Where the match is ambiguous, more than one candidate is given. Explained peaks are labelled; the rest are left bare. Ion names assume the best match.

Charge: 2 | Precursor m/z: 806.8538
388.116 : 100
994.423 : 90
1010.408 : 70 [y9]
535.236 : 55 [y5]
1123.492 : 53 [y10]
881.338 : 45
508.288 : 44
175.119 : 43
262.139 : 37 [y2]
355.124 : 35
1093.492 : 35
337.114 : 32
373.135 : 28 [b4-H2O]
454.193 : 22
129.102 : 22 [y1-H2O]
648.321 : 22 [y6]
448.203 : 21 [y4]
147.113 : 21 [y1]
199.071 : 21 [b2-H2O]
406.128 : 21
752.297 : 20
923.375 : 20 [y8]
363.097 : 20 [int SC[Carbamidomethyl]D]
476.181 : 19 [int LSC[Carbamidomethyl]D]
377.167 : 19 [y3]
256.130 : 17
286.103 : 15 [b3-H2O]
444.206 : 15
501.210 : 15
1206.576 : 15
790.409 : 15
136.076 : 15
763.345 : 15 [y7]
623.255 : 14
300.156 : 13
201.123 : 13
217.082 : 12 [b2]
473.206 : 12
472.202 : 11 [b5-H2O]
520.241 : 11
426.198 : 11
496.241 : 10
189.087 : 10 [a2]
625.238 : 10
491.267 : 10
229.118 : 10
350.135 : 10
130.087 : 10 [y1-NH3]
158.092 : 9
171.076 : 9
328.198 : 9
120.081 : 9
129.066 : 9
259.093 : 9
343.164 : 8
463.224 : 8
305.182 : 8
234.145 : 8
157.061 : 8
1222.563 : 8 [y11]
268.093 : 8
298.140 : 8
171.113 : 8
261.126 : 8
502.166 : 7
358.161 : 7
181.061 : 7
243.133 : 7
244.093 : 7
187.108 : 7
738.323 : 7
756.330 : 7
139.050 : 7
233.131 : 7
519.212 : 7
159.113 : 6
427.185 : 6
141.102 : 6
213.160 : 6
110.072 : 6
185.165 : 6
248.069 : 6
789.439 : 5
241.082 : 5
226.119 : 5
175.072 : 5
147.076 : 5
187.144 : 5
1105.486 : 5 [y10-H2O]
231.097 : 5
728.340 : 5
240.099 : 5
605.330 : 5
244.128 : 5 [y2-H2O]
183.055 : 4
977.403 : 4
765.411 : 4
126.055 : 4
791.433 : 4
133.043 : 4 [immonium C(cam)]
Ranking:
1) ESSSVLSC[Carbamidomethyl]DISADDK: very strong, 99%
Modified residues: carbamidomethylation on C8
Calculated monoisotopic mass: 1611.6934 Da
Mass error: -0.2 ppm
Share of listed intensity explained: 34%
Backbone bonds with an ion: 12 of 14
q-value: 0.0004
Order not fixed by the main ion series: E1-S2

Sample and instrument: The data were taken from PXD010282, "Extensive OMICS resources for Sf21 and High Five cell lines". Species listed for the study: Spodoptera frugiperda and Trichoplusia ni. Recorded for this sample: strain: Sf21; material: cells; extract: tryptic peptides, high pH reversed-phase prefractionated; method: MaxQuant Andromeda peak list, HCD FTMS. The digestion used trypsin. Where isotope peaks gave a fragment's charge, it was converted to its singly charged m/z.